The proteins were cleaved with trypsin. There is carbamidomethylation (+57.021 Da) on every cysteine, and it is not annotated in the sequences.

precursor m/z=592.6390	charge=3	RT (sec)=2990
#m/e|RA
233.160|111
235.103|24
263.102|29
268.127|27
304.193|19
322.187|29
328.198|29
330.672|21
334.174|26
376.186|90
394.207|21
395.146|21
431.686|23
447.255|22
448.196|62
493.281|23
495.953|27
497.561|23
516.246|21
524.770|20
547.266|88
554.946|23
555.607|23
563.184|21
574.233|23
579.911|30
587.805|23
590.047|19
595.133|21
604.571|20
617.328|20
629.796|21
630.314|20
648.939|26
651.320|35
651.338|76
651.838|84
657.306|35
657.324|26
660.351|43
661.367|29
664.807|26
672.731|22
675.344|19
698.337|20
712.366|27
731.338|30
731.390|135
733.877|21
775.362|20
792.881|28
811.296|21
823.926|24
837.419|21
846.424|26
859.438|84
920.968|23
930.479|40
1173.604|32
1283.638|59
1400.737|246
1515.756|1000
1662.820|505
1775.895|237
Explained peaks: 1515.76 y14 | 1662.82 y15 | 1400.74 y13 | 1775.90 precursor | 731.39 y7 | 233.16 a2 | 376.19 b3 | 547.27 y5 | 651.84 y12(2+) 13C | 859.44 y8 | 651.34 y12(2+) | 448.20 y4 | 1283.64 y12-18 | 660.35 y6 | 930.48 y9 | 1173.60 y11 | 263.10 FD internal | 328.20 KAQ internal | 846.42 b7 | 554.95 y15(3+)
Putative peptide: IFDVQDKAQAIVDDAK
Confidence: 99%
Modified residues: none | Precursor error: -8.4 ppm | Bond coverage: 11 of 15 | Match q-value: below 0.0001 | Precursor neutral mass: 1774.895 Da